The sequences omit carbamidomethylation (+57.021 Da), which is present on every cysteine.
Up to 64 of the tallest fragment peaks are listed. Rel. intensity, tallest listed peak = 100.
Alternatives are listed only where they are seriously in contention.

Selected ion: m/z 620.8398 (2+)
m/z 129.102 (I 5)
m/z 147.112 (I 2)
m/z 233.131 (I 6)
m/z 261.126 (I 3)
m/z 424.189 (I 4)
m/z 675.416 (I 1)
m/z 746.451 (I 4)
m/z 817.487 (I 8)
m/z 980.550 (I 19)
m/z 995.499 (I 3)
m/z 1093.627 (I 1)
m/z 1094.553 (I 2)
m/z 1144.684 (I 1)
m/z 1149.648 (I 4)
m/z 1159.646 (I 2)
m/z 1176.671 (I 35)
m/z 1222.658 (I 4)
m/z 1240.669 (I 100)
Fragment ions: {"147.112": "y1", "675.416": "y6", "746.451": "y7", "817.487": "y8", "980.550": "y9", "1093.627": "y10", "261.126": "b2", "424.189": "b3", "995.499": "b9", "129.102": "y1-H2O", "233.131": "a2", "1240.669": "parent"}
Match: M(ox)LYAATRATVK [0.99]
Modified residues: oxidation on M1; Chemical formula: C54H93N15O16S; Error: +0.4 ppm; Bonds covered: 7 of 10; Protein: Twinfilin-2 (TWF2, Q6IBS0); Organism: Homo sapiens

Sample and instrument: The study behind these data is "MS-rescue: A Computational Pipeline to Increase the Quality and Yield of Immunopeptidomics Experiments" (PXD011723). Taxonomy: Homo sapiens. Immunopeptidomics of the Jurkat T-cell leukemia line, in which HLA class I peptides were isolated after cell lysis with different detergents at concentrations above or below their critical micelle concentration. The data serve to test a computational pipeline that refines peptide-spectrum assignment using the HLA allele binding specificities of the cell line. Note that the peptides were measured with no protease digestion. Analysis was carried out on Orbitrap Fusion Lumos.